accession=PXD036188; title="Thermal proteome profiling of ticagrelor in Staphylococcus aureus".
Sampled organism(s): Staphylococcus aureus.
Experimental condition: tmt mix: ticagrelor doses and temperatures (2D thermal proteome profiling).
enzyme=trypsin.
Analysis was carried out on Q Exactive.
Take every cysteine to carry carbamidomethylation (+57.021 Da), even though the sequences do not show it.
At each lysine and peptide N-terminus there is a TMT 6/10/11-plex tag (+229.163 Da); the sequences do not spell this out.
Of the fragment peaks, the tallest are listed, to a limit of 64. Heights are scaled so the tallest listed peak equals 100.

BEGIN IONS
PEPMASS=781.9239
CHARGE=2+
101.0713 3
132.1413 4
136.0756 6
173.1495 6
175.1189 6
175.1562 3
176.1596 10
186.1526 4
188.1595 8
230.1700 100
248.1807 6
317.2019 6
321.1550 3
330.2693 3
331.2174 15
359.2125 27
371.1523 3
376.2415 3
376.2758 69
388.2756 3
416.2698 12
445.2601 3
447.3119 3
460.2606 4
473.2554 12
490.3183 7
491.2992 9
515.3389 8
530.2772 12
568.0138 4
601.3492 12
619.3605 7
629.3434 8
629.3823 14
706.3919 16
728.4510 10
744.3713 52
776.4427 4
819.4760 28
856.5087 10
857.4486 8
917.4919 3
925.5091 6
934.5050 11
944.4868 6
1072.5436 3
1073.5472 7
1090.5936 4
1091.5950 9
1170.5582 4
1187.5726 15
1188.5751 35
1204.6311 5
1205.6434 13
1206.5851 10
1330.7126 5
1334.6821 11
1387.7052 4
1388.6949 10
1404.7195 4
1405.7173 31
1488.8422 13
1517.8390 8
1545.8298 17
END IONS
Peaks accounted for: 376.28 = y1; 491.30 = y2; 619.36 = y3; 706.39 = y4; 819.48 = y5; 934.51 = y6; 1090.59 = y8; 1204.63 = y9; 359.21 = b1; 473.26 = b2; 530.28 = b3; 629.34 = b4; 744.37 = b5; 857.45 = b6; 944.49 = b7; 1072.54 = b8; 1187.57 = b9; 601.35 = y3-H2O; 331.22 = a1; 445.26 = a2; 101.07 = Imm-Q; 230.17 = whole tag
Peptide call: ENGVDLSQDK (confidence 99%)
Chemical formula: C60[13C]8H113N15[15N]2O24; Calculated mass: 1561.8353 Da; Explained intensity: 55%; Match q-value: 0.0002; Protein's organism: Staphylococcus aureus; Neutral mass: 1561.833 Da; Residues the ladder does not order: none